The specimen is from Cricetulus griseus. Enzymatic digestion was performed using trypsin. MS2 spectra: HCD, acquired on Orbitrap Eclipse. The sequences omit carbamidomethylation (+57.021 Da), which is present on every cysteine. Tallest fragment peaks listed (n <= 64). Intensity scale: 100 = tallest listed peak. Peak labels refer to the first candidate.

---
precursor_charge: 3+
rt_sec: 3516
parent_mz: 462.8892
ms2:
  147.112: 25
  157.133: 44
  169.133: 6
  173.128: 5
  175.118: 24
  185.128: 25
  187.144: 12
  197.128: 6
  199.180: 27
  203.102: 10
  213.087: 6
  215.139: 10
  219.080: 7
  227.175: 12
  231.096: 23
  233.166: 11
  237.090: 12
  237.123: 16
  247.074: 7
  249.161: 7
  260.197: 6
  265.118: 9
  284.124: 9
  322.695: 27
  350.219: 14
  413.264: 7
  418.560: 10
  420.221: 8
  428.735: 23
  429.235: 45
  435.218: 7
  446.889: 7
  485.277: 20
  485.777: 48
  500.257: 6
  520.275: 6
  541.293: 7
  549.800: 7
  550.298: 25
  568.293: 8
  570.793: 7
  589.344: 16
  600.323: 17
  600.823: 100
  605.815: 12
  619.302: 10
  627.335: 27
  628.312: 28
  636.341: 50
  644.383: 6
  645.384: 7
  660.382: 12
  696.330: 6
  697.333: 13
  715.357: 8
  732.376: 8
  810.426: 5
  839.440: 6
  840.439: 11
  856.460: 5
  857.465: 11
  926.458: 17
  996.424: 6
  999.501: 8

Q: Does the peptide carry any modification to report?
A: No, there is none to report.

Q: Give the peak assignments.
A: y1 (147.112), y2 (260.197), y3^2 (187.144), y6 (732.376), y7^2 (435.218), y8 (926.458), y9^2 (520.275), y10^2 (570.793), y11^2 (628.312), b2 (247.074), y5-NH3 (600.323), y6-NH3 (715.357), y11-H2O^2 (619.302), a2 (219.080)

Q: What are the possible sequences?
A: MDTIGHDDELLK
Reliability: 99%
Close rivals: n/a

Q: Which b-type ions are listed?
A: b2.

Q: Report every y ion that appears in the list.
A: y1, y2, y3, y6, y7, y8, y9, y10 and y11.

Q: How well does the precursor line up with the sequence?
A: The theoretical m/z is 462.8905, which gives an error of -2.8 ppm.